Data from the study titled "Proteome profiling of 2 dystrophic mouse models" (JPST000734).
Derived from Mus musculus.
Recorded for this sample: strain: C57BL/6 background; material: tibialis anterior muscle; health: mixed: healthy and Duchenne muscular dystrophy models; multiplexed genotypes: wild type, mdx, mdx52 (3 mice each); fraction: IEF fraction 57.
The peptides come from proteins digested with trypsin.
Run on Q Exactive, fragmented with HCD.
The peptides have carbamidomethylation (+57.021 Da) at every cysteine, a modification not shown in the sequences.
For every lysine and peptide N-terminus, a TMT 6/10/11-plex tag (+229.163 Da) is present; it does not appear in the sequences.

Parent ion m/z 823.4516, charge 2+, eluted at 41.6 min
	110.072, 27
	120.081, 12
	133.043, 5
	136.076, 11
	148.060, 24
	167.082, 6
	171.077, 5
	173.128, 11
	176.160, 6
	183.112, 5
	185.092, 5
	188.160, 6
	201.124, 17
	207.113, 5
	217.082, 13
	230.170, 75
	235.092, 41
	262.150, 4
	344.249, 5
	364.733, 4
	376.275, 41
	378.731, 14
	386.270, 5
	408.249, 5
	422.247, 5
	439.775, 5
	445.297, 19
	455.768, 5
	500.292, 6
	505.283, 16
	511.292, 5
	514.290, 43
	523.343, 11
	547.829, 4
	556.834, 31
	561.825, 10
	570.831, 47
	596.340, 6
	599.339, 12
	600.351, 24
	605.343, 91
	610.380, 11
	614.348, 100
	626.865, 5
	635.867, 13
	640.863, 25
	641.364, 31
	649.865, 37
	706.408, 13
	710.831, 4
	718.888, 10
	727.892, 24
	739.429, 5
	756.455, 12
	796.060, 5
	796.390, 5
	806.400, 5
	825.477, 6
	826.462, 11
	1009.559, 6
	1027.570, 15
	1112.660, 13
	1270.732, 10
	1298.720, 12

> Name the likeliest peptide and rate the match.
RLQESPSLSALSE (confident, 99%)

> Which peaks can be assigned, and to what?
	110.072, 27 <?>
	120.081, 12 <?>
	133.043, 5 <?>
	136.076, 11 <?>
	148.060, 24 <y(1)>
	167.082, 6 <SP-18 internal>
	171.077, 5 <?>
	173.128, 11 <SL-28 internal>
	176.160, 6 <?>
	183.112, 5 <SL-18 internal>
	185.092, 5 <SP internal>
	188.160, 6 <?>
	201.124, 17 <SL internal>
	207.113, 5 <?>
	217.082, 13 <y(2)-18>
	230.170, 75 <cleaved tag>
	235.092, 41 <y(2)>
	262.150, 4 <?>
	344.249, 5 <?>
	364.733, 4 <?>
	376.275, 41 <?>
	378.731, 14 <?>
	386.270, 5 <b(1)>
	408.249, 5 <?>
	422.247, 5 <?>
	439.775, 5 <?>
	445.297, 19 <?>
	455.768, 5 <?>
	500.292, 6 <?>
	505.283, 16 <b(7)-18^2>
	511.292, 5 <?>
	514.290, 43 <b(7)^2>
	523.343, 11 <?>
	547.829, 4 <?>
	556.834, 31 <?>
	561.825, 10 <b(8)-18^2>
	570.831, 47 <b(8)^2>
	596.340, 6 <?>
	599.339, 12 <?>
	600.351, 24 <?>
	605.343, 91 <b(9)-18^2>
	610.380, 11 <b(3)-17>
	614.348, 100 <b(9)^2>
	626.865, 5 <?>
	635.867, 13 <?>
	640.863, 25 <b(10)-18^2>
	641.364, 31 <b(10)-18^2 isotope>
	649.865, 37 <b(10)^2>
	706.408, 13 <b(11)^2>
	710.831, 4 <?>
	718.888, 10 <?>
	727.892, 24 <?>
	739.429, 5 <b(4)-17>
	756.455, 12 <b(4)>
	796.060, 5 <?>
	796.390, 5 <?>
	806.400, 5 <?>
	825.477, 6 <b(5)-18>
	826.462, 11 <b(5)-17>
	1009.559, 6 <b(7)-18>
	1027.570, 15 <b(7)>
	1112.660, 13 <?>
	1270.732, 10 <a(10)>
	1298.720, 12 <b(10)>

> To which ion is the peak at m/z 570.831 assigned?
The signal at m/z 570.831 corresponds to b(8)^2, namely the first 8 residues (RLQESPSL), charge 2+.

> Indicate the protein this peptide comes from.
Striated muscle-specific serine/threonine-protein kinase (Speg, Q62407), residues 2165 to 2177.